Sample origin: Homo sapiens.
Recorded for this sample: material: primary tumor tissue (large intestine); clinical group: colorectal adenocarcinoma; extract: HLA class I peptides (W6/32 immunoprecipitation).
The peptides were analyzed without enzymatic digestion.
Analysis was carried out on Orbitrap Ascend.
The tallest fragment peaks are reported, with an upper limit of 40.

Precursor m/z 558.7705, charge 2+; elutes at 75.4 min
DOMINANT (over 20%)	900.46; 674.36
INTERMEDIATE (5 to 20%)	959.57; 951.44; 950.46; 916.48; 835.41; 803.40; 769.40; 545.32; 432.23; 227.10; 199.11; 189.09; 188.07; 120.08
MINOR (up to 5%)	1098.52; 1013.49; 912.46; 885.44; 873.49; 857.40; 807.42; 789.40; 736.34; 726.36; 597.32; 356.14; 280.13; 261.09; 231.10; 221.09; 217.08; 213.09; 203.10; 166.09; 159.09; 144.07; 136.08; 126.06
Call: DTPEEIARW
Assignment confidence: 0.99
Elemental formula: C49H73N13O17; Share of listed intensity explained: 58%; Bonds covered: 5 of 8; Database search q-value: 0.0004; From protein: FMR1-interacting protein NUFIP1 (NUFIP1, Q9UHK0); Protein positions: 231-239; Protein's organism: Homo sapiens; Precursor neutral mass: 1115.526 Da; Order not fixed by the main ion series: D1-T2, A7-W9
Assignments:
159.09 → immonium W
189.09 → a2
199.11 → internal TP
217.08 → b2
227.10 → internal PE
356.14 → internal PEE
432.23 → y3
545.32 → y4
674.36 → y5
803.40 → y6
900.46 → y7